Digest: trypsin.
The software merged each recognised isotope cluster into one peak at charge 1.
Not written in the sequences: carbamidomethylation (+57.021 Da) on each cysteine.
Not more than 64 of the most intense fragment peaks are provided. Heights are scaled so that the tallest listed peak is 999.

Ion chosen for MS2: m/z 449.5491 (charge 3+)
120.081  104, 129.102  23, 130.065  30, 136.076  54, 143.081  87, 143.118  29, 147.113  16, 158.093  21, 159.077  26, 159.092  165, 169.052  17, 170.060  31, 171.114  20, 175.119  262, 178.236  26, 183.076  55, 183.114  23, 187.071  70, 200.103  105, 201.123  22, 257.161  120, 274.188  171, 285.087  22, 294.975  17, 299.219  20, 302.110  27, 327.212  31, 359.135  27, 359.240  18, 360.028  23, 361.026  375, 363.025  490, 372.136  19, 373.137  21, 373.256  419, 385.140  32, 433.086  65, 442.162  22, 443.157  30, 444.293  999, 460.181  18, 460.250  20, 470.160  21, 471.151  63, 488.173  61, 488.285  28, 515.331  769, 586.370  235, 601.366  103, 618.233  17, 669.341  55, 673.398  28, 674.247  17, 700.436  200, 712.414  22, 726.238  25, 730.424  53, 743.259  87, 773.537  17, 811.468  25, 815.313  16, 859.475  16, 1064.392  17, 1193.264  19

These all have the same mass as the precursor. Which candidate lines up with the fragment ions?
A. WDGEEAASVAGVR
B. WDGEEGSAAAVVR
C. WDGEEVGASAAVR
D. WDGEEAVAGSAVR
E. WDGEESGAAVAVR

Option B. The counts of b and y ions that match are 7 for A, 13 for B, 7 for C, 7 for D and 10 for E.

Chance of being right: 99%
Peak labels: int(AA) 143.08, int(AV-CO) 143.12, y(1)-NH3 158.09, int(SA) 159.08, Imm-W 159.09, int(AV) 171.11, y(1) 175.12, int(GE) 187.07, y(2)-NH3 257.16, y(2) 274.19, b(2) 302.11, b(3) 359.14, int(GEEG) 373.14, y(3) 373.26, y(4) 444.29, a(4) 460.18, b(4)-H2O 470.16, b(4) 488.17, y(5) 515.33, y(6) 586.37, y(7) 673.40, b(6) 674.25, y(8)-H2O 712.41, y(8) 730.42, b(7)-H2O 743.26, y(9) 859.48